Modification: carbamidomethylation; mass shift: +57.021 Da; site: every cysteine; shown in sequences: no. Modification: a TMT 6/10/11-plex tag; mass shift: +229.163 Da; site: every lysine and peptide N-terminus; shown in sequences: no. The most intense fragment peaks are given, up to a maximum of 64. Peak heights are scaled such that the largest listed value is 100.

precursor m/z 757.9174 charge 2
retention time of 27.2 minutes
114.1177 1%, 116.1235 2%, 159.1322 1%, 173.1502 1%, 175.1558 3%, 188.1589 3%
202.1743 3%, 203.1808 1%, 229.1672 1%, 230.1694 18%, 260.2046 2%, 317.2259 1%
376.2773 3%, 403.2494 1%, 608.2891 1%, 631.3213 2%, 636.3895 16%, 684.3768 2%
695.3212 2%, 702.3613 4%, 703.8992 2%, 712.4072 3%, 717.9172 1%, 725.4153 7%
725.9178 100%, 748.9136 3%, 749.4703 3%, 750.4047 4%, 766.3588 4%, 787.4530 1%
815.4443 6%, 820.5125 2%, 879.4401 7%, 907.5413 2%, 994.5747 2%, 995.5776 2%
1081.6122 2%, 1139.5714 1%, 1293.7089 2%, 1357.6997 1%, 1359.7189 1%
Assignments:
- intact tag, 230.1694
- y1, 376.2773
- b4, 608.2891
- b5-CH4SO, 631.3213
- y3, 636.3895
- b5, 695.3212
- b6-CH4SO, 702.3613
- precursor-CH4SO^2, 725.9178
- precursor-H2O^2, 748.9136
- y4, 749.4703
- b6, 766.3588
- b7-CH4SO, 815.4443
- y5, 820.5125
- b7, 879.4401
- y6, 907.5413
- y7, 994.5747
- y7 isotope, 995.5776
- y8, 1081.6122
First choice: GM[+15.9949]SSSALPYK
Est. probability: 99%
Elemental formula: C61[13C]8H113N13[15N]2O20S
Calculated monoisotopic mass: 1513.8216 Da
Matched intensity: 80%
Backbone bonds with an ion: 7 of 9
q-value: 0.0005
Protein: Ribosomal_S13_N domain-containing protein (HaLaN_30603, A0A6A0AF72)
Protein positions: 10-19
Stretches of unproven order: G1-M2, P8-Y9

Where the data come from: EVs isolated from culture medium; proteins extracted with an exosome protein kit, reduced with DTT, alkylated with iodoacetamide, trypsin digested, C18 desalted, TMT labelled, HPLC fractionated, LC-MS/MS, MaxQuant. Protease used: trypsin.